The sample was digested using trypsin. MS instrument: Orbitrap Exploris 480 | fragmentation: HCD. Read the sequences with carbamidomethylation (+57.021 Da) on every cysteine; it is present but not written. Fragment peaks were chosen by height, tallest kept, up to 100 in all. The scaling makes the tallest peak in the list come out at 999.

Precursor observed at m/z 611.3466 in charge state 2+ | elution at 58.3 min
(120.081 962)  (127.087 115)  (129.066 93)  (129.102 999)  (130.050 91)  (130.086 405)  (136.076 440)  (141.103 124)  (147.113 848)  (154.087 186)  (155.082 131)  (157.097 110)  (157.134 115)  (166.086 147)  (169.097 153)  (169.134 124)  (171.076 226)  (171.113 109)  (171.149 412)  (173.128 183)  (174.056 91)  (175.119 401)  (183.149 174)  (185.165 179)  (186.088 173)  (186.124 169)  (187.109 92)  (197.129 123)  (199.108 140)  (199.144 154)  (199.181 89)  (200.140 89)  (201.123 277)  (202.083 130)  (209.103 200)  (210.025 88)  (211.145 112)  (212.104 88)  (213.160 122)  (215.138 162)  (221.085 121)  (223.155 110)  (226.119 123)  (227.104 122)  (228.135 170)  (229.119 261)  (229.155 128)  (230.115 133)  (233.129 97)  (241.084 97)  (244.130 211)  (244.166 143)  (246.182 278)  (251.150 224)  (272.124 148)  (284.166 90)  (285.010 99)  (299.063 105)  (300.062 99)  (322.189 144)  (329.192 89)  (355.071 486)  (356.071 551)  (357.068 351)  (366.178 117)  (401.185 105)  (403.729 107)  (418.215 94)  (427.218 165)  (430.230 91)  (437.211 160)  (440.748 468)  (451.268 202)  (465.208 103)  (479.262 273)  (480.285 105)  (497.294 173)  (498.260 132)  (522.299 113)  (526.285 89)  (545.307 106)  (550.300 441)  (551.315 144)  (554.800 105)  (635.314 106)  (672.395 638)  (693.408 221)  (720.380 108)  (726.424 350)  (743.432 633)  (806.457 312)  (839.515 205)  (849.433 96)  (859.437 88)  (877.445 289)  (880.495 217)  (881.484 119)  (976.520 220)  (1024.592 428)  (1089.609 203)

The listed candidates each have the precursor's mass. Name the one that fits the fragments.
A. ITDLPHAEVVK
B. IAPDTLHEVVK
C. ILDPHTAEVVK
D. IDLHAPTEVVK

Option D.

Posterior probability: 0.99
Fragment matches:
m/z 147.113: y1 +K
m/z 246.182: y2 +V
m/z 672.395: y6
m/z 743.432: y7 +A
m/z 880.495: y8 +H
m/z 440.748: y8 2+
m/z 497.294: y9 2+ +L
m/z 554.800: y10 2+ +D
m/z 229.119: b2 +ID
m/z 479.262: b4 +LH
m/z 550.300: b5 +A
m/z 877.445: b8 +PTE
m/z 976.520: b9 +V
m/z 129.102: y1-H2O
m/z 130.086: y1-NH3
m/z 229.155: y2-NH3
m/z 859.437: b8-H2O
m/z 201.123: a2
m/z 451.268: a4
m/z 322.189: int(LHA)
m/z 366.178: int(DLH)
m/z 427.218: int(PTEV)
m/z 526.285: int(PTEVV)